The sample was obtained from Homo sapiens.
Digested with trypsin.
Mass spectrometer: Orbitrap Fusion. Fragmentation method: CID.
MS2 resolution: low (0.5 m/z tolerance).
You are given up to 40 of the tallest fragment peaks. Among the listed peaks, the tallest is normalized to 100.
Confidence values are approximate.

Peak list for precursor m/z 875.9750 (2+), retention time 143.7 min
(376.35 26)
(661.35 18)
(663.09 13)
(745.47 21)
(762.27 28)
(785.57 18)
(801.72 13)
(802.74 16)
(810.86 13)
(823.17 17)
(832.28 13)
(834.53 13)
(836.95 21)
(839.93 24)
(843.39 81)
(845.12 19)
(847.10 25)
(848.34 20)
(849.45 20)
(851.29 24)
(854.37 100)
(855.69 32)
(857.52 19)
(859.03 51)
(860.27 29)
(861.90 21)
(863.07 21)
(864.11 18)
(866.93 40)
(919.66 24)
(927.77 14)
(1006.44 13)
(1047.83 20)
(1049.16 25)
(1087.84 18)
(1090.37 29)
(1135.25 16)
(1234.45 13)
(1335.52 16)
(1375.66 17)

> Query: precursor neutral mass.
Taking the proton mass 1.00728 off the m/z and then multiplying by 2 gives 1749.935 Da.

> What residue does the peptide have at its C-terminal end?
Lysine, i.e. K.

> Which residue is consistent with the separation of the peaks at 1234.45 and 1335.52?
The residue mass of threonine (T) is 101.05, which matches the gap of 101.07.

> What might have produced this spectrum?
(tmt)-WTVEESEWVK(tmt), 0.99

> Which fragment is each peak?
y(1)+	376.35
y(3)+	661.35
b(4)+	745.47
parent-H2O++	866.93
y(6)+	1006.44
y(8)+	1234.45
y(9)+	1335.52
b(9)+	1375.66

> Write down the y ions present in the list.
y1, y3, y6, y8 and y9.

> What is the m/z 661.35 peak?
m/z 661.35 is identified as y(3)+, representing the last 3 residues (WVK), charge 1+.

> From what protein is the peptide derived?
Telomeric repeat-binding factor 2 (TERF2, Q15554), residues 492 to 501.

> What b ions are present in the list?
b4 and b9.